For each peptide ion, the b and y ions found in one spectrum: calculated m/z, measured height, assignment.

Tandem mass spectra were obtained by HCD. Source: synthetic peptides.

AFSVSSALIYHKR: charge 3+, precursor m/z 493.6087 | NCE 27
175.119 = 4 (y1)
219.113 = 18 (b2)
303.214 = 2 (y2)
306.145 = 4 (b3)
440.273 = 5 (y3)
450.774 = 3 (y7^2+)
494.290 = 9 (y8^2+)
537.806 = 41 (y9^2+)
587.341 = 18 (y10^2+)
603.336 = 12 (y4)
630.857 = 100 (y11^2+)
704.391 = 5 (y12^2+)
716.420 = 8 (y5)
829.504 = 5 (y6)
900.541 = 2 (y7)
987.573 = 2 (y8)
1074.605 = 5 (y9)

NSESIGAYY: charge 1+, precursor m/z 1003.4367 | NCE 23
202.082 = 11 (b2)
331.125 = 14 (b3)
345.145 = 12 (y2)
416.182 = 2 (y3)
418.157 = 32 (b4)
473.203 = 10 (y4)
531.241 = 25 (b5)
586.287 = 40 (y5)
588.262 = 33 (b6)
659.299 = 100 (b7)
673.319 = 33 (y6)
802.362 = 9 (y7)
822.363 = 92 (b8)
889.394 = 3 (y8)

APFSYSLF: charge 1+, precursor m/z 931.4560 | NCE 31
169.097 = 56 (b2)
279.170 = 18 (y2)
316.166 = 54 (b3)
403.198 = 100 (b4)
566.261 = 26 (b5)
653.293 = 26 (b6)
766.377 = 16 (b7)

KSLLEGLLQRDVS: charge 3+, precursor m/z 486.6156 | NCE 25
106.050 = 35 (y1)
205.118 = 5 (y2)
216.134 = 2 (b2)
286.176 = 4 (b5^2+)
302.656 = 7 (y5^2+)
314.687 = 5 (b6^2+)
329.218 = 2 (b3)
359.198 = 37 (y6^2+)
371.229 = 12 (b7^2+)
415.740 = 2 (y7^2+)
427.771 = 5 (b8^2+)
442.302 = 6 (b4)
444.251 = 3 (y8^2+)
476.246 = 23 (y4)
569.851 = 6 (b10^2+)
571.345 = 9 (b5)
604.305 = 97 (y5)
627.364 = 80 (b11^2+)
628.366 = 80 (b6)
676.898 = 100 (b12^2+)
717.389 = 52 (y6)
741.451 = 98 (b7)
854.535 = 8 (b8)
887.495 = 3 (y8)

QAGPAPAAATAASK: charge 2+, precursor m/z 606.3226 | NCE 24
147.113 = 1 (y1)
200.103 = 24 (b2)
234.145 = 5 (y2)
257.124 = 9 (b3)
305.182 = 3 (y3)
376.219 = 2 (y4)
394.219 = 23 (y9^2+)
425.214 = 8 (b5)
429.738 = 1 (y10^2+)
477.267 = 4 (y5)
478.264 = 11 (y11^2+)
506.775 = 21 (y12^2+)
542.293 = 4 (y13^2+)
548.304 = 6 (y6)
619.341 = 10 (y7)
690.378 = 4 (y8)
787.431 = 100 (y9)
858.468 = 4 (y10)
955.521 = 16 (y11)
1012.542 = 26 (y12)
1083.579 = 2 (y13)